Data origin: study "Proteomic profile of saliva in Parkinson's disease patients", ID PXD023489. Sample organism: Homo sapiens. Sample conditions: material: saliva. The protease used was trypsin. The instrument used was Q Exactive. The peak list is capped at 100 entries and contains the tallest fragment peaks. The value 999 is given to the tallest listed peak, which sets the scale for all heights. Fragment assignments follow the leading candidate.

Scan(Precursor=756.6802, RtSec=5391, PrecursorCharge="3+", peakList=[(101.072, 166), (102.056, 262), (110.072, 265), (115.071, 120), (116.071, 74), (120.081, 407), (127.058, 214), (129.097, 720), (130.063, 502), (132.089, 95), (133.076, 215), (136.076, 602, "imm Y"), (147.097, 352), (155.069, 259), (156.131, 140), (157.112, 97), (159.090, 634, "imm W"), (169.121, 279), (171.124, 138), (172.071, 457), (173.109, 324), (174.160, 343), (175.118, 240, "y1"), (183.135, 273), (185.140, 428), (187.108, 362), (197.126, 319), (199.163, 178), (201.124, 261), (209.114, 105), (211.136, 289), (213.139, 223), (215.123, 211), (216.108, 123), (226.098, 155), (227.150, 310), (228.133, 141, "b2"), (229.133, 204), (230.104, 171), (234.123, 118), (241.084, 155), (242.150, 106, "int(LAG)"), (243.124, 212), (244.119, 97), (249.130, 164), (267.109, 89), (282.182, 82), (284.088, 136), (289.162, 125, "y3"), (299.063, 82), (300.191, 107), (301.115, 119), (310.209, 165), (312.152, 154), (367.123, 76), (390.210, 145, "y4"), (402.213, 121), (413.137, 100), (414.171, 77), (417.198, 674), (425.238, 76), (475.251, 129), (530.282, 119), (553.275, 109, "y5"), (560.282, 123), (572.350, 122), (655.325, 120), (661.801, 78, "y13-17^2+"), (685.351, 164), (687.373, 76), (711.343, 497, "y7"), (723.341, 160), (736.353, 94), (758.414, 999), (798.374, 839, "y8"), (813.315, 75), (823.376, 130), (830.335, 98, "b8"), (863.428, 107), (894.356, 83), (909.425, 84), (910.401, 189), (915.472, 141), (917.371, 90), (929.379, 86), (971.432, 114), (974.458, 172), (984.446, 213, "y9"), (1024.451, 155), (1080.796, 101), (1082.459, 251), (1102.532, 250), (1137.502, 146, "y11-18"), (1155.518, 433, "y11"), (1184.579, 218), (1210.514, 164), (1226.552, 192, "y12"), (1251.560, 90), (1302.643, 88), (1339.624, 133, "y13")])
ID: INSNDDNGVLAGNWSGTYTGGR [confident]
Chemical formula: C94H142N30O36
Theoretical neutral mass: 2267.0203 Da
Precursor mass error: -0.7 ppm
Bonds covered: 12 of 21
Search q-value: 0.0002
Measured neutral mass: 2267.019 Da
Specificity: one end was not made by the enzyme
Residues whose order the peaks leave open: I1-N2, S3-G8, G12-N13, G16-T17